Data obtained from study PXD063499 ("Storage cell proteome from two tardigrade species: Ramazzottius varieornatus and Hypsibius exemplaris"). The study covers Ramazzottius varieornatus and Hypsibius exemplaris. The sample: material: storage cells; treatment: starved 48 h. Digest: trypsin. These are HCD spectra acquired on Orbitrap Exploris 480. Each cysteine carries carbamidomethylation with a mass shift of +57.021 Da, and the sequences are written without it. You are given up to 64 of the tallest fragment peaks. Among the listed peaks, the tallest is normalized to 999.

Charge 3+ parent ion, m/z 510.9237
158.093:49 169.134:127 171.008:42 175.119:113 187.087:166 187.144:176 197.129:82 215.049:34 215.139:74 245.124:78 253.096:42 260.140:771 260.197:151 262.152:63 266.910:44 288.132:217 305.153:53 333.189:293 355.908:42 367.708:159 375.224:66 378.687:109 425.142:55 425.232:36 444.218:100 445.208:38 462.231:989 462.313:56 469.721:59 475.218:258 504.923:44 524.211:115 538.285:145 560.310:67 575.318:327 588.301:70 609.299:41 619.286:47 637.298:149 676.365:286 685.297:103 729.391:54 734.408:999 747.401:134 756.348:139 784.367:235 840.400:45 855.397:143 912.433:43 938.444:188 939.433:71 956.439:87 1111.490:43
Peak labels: y1 +R = 175.119, y2 +S = 262.152, y3 +A = 333.189, y4 +E = 462.231, y5 +I = 575.318, y6 +T = 676.365, y7 +A = 747.401, b5 = 524.211, b6 +L = 637.298, b7 +F = 784.367, b8 +A = 855.397, b9 +T = 956.439, y1-NH3 = 158.093, y2-NH3 = 245.124, y4-H2O = 444.218, y4-NH3 = 445.208, y7-H2O = 729.391, b6-H2O = 619.286, b9-H2O = 938.444, b9-H2O++ = 469.721, a6 = 609.299, p-H2O+++ = 504.923, int TI-CO = 187.144, int TI-H2O = 197.129, int TI = 215.139, int DH = 253.096, int GDHD = 425.142
Putative peptide: VGDHDLFATIEASR
Chance of being right: 99%
Modifications: none
Calculated mass: 1529.7474 Da
Precursor mass error: +1.2 ppm
Matched intensity: 50%
Protein match: Cubilin (RvY_09127-1, A0A1D1V8D3)
Taxon: Ramazzottius varieornatus
Order not fixed by the main ion series: V1-D5